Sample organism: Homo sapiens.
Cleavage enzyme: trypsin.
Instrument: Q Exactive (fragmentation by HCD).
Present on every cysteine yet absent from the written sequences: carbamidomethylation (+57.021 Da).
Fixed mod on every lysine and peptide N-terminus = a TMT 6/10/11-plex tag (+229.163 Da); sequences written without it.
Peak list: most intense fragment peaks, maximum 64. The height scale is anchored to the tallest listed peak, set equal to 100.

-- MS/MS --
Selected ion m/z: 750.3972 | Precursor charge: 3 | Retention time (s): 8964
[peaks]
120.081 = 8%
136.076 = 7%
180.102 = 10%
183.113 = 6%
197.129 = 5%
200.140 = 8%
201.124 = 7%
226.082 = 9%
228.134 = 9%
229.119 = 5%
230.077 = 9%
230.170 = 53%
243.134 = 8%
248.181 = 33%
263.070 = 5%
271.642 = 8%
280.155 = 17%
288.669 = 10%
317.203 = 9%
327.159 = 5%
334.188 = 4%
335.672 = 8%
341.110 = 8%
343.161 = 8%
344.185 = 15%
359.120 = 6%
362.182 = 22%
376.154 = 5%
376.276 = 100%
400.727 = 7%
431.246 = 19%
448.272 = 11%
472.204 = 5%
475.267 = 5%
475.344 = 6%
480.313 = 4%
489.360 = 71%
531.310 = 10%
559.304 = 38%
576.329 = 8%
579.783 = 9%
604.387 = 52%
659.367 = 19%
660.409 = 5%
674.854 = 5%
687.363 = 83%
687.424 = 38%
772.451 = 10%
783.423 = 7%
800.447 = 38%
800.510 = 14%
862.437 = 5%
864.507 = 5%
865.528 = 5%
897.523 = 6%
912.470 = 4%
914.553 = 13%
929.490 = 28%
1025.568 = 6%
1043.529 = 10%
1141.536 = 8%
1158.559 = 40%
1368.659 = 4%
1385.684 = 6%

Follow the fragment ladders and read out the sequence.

The 3+ precursor ion, m/z 750.3972, has neutral mass 2248.170 Da.

For the y series, read from the C-terminus and start from water plus a proton (19.018):
y1 376.276: +357.258 = K(+229.16)
y2 489.360: +113.084 = L/I
y3 604.387: +115.027 = D
y5 864.507: +260.120 = a gap (could be L/I + M(+15.99), or P + Y, in either order)
Step from the final y ion to the whole peptide (MH+): 1384.67 = an unresolved gap

Beginning at a proton (1.007), read the b ions from the N-terminus:
b1 317.203: +316.196 = S with the terminal +229.16
b2 431.246: +114.043 = N
b3 559.304: +128.058 = Q
b4 687.363: +128.059 = Q
b5 800.447: +113.084 = L/I
b6 929.490: +129.043 = E
b7 1043.529: +114.039 = N
b8 1158.559: +115.030 = D
b10 1385.684: +227.125 = a gap (could be A + R, or L/I + N, or Q + V, in either order)

Combined: SNQQLEND[gap 227.125][gap 260.120]DLK. These steps give only the mass of each gap. L stands for leucine or isoleucine, which have the same mass.

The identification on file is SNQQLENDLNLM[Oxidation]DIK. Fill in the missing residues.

227.125: LN, 227.127 by calculation
260.120: LM[Oxidation], 260.119 by calculation
Total: 2248.177 Da calculated, 2248.170 Da from the precursor.

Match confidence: almost certain, 99%
What each peak is:
y1: 376.276
b4: 687.363
y2: 489.360
tag ion: 230.170
y3: 604.387
b8: 1158.559
b5: 800.447
y4-CH4SO: 687.424
b3: 559.304
b6: 929.490
a4: 659.367
b2: 431.246
y5-CH4SO: 800.510
y6-CH4SO: 914.553
a5: 772.451
b7: 1043.529
a3: 531.310
int LN: 228.134
int ND: 230.077
b1: 317.203
int NDL: 343.161
b8-NH3: 1141.536
int END-H2O: 341.110
int LE: 243.134
int LN-CO: 200.140
int DL-CO: 201.124
b5-NH3: 783.423
int END: 359.120
b10: 1385.684
int LM[Oxidation]D: 376.154
int LEND: 472.204
y5: 864.507
int DL: 229.119
int M[Oxidation]D: 263.070
b6-NH3: 912.470
b10-NH3: 1368.659